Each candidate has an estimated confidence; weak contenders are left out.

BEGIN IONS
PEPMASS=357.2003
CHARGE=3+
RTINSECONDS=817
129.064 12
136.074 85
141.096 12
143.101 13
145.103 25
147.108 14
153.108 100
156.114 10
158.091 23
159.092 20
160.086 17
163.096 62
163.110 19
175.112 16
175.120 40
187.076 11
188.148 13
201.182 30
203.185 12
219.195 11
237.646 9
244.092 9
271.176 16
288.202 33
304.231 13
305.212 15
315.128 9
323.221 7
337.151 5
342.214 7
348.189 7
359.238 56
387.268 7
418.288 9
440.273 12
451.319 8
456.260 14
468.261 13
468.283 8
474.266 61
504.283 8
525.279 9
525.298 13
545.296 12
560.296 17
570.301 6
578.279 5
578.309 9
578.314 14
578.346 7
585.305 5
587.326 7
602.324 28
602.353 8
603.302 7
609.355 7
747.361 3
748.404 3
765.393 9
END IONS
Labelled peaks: 129.06: internal GA | 136.07: immonium Y | 158.09: y_1-NH3 | 175.12: y_1 | 244.09: internal GAD | 271.18: y_2-NH3 | 288.20: y_2 | 305.21: cleaved tag | 315.13: internal GADA | 342.21: y_3-NH3 | 359.24: y_3 | 440.27: a_1 | 456.26: y_4-H2O | 468.28: b_1 | 474.27: y_4 | 525.30: b_2 | 545.30: y_5 | 578.31: b_3-H2O | 585.31: y_6-NH3 | 602.32: y_6
Peptide call: (+304.21)-YGADALR (confident, 99%)
PTMs: an iTRAQ 8-plex tag on the N-terminus | Chemical formula: C40[13C]7H76N13[15N]O14 | Theoretical neutral mass: 1068.5871 Da | Precursor mass error: -7.5 ppm | Explained intensity: 45% | Bond coverage: 6 of 6 | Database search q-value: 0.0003 | From protein: Valine--tRNA ligase (valS, A0A097QVJ6) | Protein positions: 554-560

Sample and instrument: Species sampled: Thermococcus eurythermalis. The peptides result from digestion with trypsin. Instrument used: TripleTOF 5600.